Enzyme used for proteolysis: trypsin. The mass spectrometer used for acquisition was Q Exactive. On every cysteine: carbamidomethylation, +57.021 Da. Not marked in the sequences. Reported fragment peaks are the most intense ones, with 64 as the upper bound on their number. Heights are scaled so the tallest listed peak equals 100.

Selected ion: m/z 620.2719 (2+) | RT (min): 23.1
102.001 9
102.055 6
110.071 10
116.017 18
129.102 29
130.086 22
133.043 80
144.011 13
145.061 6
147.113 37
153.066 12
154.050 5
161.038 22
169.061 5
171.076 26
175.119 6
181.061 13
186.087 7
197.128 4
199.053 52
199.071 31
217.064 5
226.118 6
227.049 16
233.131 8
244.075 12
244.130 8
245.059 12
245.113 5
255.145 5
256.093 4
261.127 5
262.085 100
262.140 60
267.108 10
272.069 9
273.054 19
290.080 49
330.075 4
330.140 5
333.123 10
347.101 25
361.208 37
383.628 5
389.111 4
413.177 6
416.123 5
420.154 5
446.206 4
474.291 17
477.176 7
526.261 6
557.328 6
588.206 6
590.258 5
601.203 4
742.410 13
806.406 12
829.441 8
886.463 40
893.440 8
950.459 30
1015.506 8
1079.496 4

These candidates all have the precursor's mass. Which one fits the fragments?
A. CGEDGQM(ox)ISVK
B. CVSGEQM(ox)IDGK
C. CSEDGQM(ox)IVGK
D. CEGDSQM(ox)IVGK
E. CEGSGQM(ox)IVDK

Option E. Count of matched b and y ions: 4 for A, 2 for B, 2 for C, 6 for D and 10 for E.

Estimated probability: 0.99
Labelled peaks: E immonium = 102.06; y1-H2O+ = 129.10; y1-NH3+ = 130.09; a1+ = 133.04; internal GS = 145.06; y1+ = 147.11; internal GQ = 186.09; internal M(ox)I-CO = 233.13; y2-H2O+ = 244.13; y2-NH3+ = 245.11; internal M(ox)I = 261.13; a2+ = 262.09; y2+ = 262.14; b2-H2O+ = 272.07; b2+ = 290.08; internal GSGQ = 330.14; internal GQM(ox) = 333.12; b3+ = 347.10; y3+ = 361.21; b4-H2O+ = 416.12; internal SGQM(ox) = 420.15; internal GQM(ox)I = 446.21; y4+ = 474.29; y5-CH4SO+ = 557.33; b6-H2O+ = 601.20; y7-CH4SO+ = 742.41; y7+ = 806.41; y8-CH4SO+ = 829.44; y9-CH4SO+ = 886.46; y8+ = 893.44; y9+ = 950.46; y10-CH4SO+ = 1015.51; y10+ = 1079.50